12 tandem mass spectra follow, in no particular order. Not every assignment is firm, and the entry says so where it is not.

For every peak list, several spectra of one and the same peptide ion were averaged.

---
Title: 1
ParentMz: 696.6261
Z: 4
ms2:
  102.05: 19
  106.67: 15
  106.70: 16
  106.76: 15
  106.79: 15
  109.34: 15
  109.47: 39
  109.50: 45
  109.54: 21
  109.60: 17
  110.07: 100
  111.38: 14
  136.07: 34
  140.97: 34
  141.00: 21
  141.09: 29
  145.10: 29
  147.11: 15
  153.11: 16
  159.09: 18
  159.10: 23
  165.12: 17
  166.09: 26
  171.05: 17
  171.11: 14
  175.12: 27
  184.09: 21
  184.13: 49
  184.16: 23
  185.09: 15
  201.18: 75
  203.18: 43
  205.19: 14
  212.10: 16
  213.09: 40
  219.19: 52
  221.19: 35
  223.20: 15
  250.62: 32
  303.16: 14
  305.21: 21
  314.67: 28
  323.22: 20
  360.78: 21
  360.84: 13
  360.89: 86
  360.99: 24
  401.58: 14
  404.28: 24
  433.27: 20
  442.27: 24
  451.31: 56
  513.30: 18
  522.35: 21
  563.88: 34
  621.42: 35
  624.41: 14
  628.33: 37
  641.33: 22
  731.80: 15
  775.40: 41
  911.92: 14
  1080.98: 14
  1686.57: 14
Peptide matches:
1. (+304.21)-HADFPGSN(+0.98)N(+0.98)GTGLFQTIVGLK(+304.21) - 0.50
2. (+304.21)-HADFPGSNN(+0.98)GTGLFQ(+0.98)TIVGLK(+304.21) - 0.35
3. (+304.21)-HADFPGSN(+0.98)NGTGLFQ(+0.98)TIVGLK(+304.21) - 0.05
Protein: Phosphoribulokinase, chloroplastic (At1g32060, P25697)
Position in protein: 354-374
Protein's organism: Arabidopsis thaliana
Marked peaks for the leading candidate: y1 451.31 | y3 621.42 | b1 442.27 | b2 513.30 | b3 628.33 | b3++ 314.67 | b4 775.40 | Imm-H 110.07 | cleaved tag 305.21

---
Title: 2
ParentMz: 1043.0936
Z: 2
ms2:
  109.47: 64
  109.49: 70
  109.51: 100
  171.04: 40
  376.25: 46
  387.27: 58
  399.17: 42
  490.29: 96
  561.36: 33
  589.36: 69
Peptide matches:
1. (+304.21)-ANVLLPSPGFPWDLVR - 0.90
Mods: an iTRAQ 8-plex tag on the N-terminus
Matched intensity: 56%
Protein: Cystine lyase CORI3 (CORI3, Q9SUR6)
Position in protein: 125-140
Protein's organism: Arabidopsis thaliana
Marked peaks: y3 387.27 | b1 376.25 | b2 490.29 | b3 589.36 | a3 561.36 | internal PWD 399.17

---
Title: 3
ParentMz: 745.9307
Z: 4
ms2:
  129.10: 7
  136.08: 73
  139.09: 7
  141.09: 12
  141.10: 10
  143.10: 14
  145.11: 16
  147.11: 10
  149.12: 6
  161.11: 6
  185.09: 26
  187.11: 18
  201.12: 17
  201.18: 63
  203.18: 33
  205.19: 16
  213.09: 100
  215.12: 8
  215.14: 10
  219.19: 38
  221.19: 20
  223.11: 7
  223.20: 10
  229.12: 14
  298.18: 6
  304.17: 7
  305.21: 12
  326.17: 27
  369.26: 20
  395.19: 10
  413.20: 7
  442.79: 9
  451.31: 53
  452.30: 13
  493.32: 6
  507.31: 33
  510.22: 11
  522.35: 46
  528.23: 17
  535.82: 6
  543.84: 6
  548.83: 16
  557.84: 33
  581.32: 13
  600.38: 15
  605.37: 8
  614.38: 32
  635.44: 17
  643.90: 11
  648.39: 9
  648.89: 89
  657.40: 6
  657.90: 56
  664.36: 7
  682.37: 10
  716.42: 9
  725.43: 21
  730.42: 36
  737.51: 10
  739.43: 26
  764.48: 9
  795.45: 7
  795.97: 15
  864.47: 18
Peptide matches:
1. (+304.21)-K(+304.21)FETLSYLPDLSDVELAK(+304.21) - 0.99
Mods: an iTRAQ 8-plex tag on the N-terminus, an iTRAQ 8-plex tag on K1 and an iTRAQ 8-plex tag on K18
Matched intensity: 62%
Marked peaks: y1 451.31 | y2 522.35 | y3 635.44 | y4 764.48 | b1 737.51 | b1++ 369.26 | b2++ 442.79 | b3++ 507.31 | b4++ 557.84 | b5++ 614.38 | b6++ 657.90 | b7++ 739.43 | b8++ 795.97 | b4-H2O++ 548.83 | b5-H2O++ 605.37 | b6-H2O++ 648.89 | b7-H2O++ 730.42 | internal PD-CO 185.09 | internal LS 201.12 | internal PD 213.09 | internal TL 215.14 | internal DL 229.12 | internal LPD 326.17 | internal PDLS 413.20 | internal PDLSD 528.23 | Imm-Y 136.08 | cleaved tag 305.21

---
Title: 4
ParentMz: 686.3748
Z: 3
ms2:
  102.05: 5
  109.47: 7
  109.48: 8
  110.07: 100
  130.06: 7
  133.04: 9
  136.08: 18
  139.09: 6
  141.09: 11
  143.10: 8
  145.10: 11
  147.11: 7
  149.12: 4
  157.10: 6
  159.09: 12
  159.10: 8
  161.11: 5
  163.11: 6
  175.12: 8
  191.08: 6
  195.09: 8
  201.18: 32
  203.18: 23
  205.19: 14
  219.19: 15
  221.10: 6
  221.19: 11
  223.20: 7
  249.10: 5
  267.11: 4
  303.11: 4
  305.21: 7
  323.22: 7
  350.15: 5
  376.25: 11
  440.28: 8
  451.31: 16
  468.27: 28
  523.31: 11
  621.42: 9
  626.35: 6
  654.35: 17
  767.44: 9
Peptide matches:
1. (+304.21)-YWLC(+57.02)AATEHGIK(+304.21) - 0.90
Mods: an iTRAQ 8-plex tag on the N-terminus, carbamidomethylation on C4 and an iTRAQ 8-plex tag on K12
Matched intensity: 52%
Protein: Small ribosomal subunit protein RACK1z (RACK1A, O24456)
Position in protein: 248-259
Protein's organism: Arabidopsis thaliana
Marked peaks: y1 451.31 | y3 621.42 | b1 468.27 | b2 654.35 | b3 767.44 | a1 440.28 | a2 626.35 | internal HG 195.09 | internal EH-H2O 249.10 | internal EH 267.11 | internal C(+57.02)AA 303.11 | Imm-E 102.05 | Imm-H 110.07 | Imm-C(cam) 133.04 | Imm-Y 136.08 | Imm-W 159.09 | cleaved tag 305.21

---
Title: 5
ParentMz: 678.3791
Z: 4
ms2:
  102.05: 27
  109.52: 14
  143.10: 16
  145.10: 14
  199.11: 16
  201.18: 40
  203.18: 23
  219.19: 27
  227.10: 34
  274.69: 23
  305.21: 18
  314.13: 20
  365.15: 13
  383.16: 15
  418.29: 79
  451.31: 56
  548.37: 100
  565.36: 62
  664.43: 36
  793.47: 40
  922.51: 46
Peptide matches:
1. (+304.21)-IFVEELGAPESSLLNC(+57.02)VPK(+304.21) - 0.90
Mods: an iTRAQ 8-plex tag on the N-terminus, carbamidomethylation on C16 and an iTRAQ 8-plex tag on K19
Matched intensity: 77%
Protein: Probable phosphoglucomutase, cytoplasmic 2 (At1g70730, Q9SGC1)
Position in protein: 241-259
Protein's organism: Arabidopsis thaliana
Marked peaks: y1 451.31 | y2 548.37 | y2++ 274.69 | b1 418.29 | b2 565.36 | b3 664.43 | b4 793.47 | b5 922.51 | internal PE-CO 199.11 | internal PE 227.10 | internal PES 314.13 | Imm-E 102.05 | cleaved tag 305.21

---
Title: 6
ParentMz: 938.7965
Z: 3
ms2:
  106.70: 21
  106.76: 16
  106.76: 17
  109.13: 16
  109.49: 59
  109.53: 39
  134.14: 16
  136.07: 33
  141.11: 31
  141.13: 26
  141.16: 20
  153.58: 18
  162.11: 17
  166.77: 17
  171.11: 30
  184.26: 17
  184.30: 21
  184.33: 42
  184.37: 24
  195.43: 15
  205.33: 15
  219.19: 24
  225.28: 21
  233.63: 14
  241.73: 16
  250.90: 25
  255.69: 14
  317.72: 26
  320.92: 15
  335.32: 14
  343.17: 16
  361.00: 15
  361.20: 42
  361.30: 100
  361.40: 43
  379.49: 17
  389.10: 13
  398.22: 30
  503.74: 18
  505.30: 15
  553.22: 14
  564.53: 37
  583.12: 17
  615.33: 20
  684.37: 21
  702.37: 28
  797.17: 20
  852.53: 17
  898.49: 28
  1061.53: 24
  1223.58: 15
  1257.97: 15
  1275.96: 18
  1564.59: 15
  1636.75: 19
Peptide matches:
1. (+304.21)-YFSPVYLFDEGSTISW(+15.99)IPC(+57.02)GR - 0.60
Marked peaks: b2 615.33 | b3 702.37 | b5 898.49 | b6 1061.53 | b3-H2O 684.37 | Imm-Y 136.07

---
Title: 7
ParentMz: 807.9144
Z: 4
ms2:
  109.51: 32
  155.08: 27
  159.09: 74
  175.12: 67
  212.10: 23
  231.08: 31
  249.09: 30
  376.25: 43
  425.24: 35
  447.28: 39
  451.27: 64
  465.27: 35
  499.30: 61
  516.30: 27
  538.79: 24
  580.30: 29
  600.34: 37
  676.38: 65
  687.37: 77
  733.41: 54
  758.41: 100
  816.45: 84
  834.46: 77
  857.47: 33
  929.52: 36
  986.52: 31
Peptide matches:
1. (+304.21)-AASAAGTIM(+15.99)TLSSWATSSVEEVASTGPGIR - 0.60
2. (+304.21)-AASAAGTIMTLSSW(+15.99)ATSSVEEVASTGPGIR - 0.30
Marked peaks for the leading candidate: y1 175.12 | y5 499.30 | y6 600.34 | y7 687.37 | y8 758.41 | y9 857.47 | y10 986.52 | b1 376.25 | b2 447.28 | b5 676.38 | b6 733.41 | b7 834.46 | y4-NH3 425.24 | b3-H2O 516.30 | b7-H2O 816.45 | b8-H2O 929.52 | internal GP 155.08 | internal GPG 212.10 | internal M(+15.99)T-H2O 231.08 | internal M(+15.99)T 249.09 | Imm-W 159.09

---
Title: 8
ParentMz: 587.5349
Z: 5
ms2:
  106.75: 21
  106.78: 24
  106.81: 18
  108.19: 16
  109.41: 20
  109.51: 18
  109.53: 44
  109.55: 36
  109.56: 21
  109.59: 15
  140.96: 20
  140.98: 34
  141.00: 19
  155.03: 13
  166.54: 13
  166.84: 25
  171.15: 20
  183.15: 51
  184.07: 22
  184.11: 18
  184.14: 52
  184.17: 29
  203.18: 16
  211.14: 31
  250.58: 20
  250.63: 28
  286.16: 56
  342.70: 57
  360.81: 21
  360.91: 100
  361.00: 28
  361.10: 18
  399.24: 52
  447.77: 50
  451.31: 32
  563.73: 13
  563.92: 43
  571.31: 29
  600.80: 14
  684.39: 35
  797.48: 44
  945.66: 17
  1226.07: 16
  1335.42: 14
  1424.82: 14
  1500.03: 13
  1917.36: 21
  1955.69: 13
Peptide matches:
1. (+304.21)-HELLPLVPLFC(+57.02)QSLLEMGTK(+304.21) - 0.90
Mods: an iTRAQ 8-plex tag on the N-terminus, carbamidomethylation on C11 and an iTRAQ 8-plex tag on K20
Matched intensity: 23%
Protein: Presequence protease 1, chloroplastic/mitochondrial (PREP1, Q9LJL3)
Position in protein: 673-692
Protein's organism: Arabidopsis thaliana
Marked peaks: y1 451.31 | b2 571.31 | b2++ 286.16 | b3 684.39 | b3++ 342.70 | b4++ 399.24 | b5++ 447.77

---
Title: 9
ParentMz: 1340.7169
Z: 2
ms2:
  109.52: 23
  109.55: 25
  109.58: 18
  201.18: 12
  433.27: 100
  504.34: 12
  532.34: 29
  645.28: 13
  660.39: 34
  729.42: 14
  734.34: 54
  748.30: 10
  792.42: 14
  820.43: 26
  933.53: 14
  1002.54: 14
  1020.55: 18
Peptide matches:
1. (+304.21)-QVQC(+57.02)ISFIAYK(+304.21)PPSFTDA - 0.90
Mods: an iTRAQ 8-plex tag on the N-terminus, carbamidomethylation on C4 and an iTRAQ 8-plex tag on K11
Matched intensity: 73%
Protein: Ribulose bisphosphate carboxylase small subunit 1B, chloroplastic (RBCS-1B, P10796)
Position in protein: 164-181
Protein's organism: Arabidopsis thaliana
Marked peaks: y7 734.34 | b1 433.27 | b2 532.34 | b3 660.39 | b4 820.43 | b5 933.53 | b6 1020.55 | b6-H2O 1002.54 | a2 504.34 | internal PPSFTD 645.28

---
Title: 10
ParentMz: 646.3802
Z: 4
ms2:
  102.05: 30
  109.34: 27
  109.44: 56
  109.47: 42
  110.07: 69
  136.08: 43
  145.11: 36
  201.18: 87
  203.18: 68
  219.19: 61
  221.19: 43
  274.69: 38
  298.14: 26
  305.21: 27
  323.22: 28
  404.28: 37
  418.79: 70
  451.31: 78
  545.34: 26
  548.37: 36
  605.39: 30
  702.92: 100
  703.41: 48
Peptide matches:
1. (+304.21)-VK(+304.21)PSSPAELESLMGPK(+304.21) - 0.65
2. (+304.21)-VK(+304.21)PSSPAELEALM(+15.99)GPK(+304.21) - 0.25
Marked peaks for the leading candidate: y1 451.31 | y2 548.37 | y2++ 274.69 | y3 605.39 | b1 404.28 | b2++ 418.79 | b8++ 702.92 | b5-H2O++ 545.34 | internal PAE 298.14 | Imm-E 102.05 | cleaved tag 305.21 | b8++ M+1 703.41

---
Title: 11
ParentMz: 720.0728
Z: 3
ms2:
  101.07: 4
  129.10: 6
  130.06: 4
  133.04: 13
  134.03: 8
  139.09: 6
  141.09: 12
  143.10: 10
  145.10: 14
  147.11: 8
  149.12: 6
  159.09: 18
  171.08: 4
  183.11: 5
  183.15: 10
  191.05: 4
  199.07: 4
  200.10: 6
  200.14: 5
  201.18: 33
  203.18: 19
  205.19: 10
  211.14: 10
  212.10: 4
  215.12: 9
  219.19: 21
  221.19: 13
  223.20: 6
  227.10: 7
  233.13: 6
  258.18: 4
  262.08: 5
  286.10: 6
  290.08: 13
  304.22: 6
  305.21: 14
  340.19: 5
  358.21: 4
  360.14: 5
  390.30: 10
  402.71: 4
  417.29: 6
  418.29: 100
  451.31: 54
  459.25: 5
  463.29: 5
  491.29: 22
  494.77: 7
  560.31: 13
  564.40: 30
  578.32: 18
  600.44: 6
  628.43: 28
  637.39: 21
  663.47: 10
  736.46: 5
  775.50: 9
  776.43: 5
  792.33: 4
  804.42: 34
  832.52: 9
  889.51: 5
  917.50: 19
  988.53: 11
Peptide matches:
1. (+304.21)-LPLFGC(+57.02)TDSAQ(+0.98)VLK(+304.21) - 0.99
Mods: an iTRAQ 8-plex tag on the N-terminus, carbamidomethylation on C6, deamidation on Q11 and an iTRAQ 8-plex tag on K14
Matched intensity: 37%
Marked peaks: y1 451.31 | y2 564.40 | y3 663.47 | b1 418.29 | b3 628.43 | b4 775.50 | b5 832.52 | a1 390.30 | a3 600.44 | internal PLF 358.21 | Imm-C(cam) 133.04 | cleaved tag 305.21

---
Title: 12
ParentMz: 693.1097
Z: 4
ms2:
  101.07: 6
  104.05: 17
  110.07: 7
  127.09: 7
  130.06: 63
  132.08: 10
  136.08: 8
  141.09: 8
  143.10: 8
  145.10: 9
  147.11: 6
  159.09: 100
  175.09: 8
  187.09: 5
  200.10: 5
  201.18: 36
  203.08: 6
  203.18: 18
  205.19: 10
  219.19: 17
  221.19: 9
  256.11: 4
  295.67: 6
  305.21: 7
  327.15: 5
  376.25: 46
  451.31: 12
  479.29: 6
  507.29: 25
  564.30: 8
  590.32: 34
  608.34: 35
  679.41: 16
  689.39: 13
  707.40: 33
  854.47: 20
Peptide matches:
1. (+304.21)-AMTVFWSAMAQSMTSRPMK(+304.21) - 0.90
Mods: an iTRAQ 8-plex tag on the N-terminus and an iTRAQ 8-plex tag on K19
Matched intensity: 61%
Protein: 5-methyltetrahydropteroyltriglutamate--homocysteine methyltransferase 1 (MS1, O50008)
Position in protein: 537-555
Protein's organism: Arabidopsis thaliana
Marked peaks: y1 451.31 | y3 679.41 | b1 376.25 | b2 507.29 | b3 608.34 | b4 707.40 | b5 854.47 | b3-H2O 590.32 | b4-H2O 689.39 | a2 479.29 | internal AM-CO 175.09 | internal AQ 200.10 | internal AM 203.08 | Imm-Q 101.07 | Imm-M 104.05 | Imm-W 159.09 | cleaved tag 305.21

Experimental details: The sample originates from Arabidopsis thaliana. Fragmentation was carried out by HCD.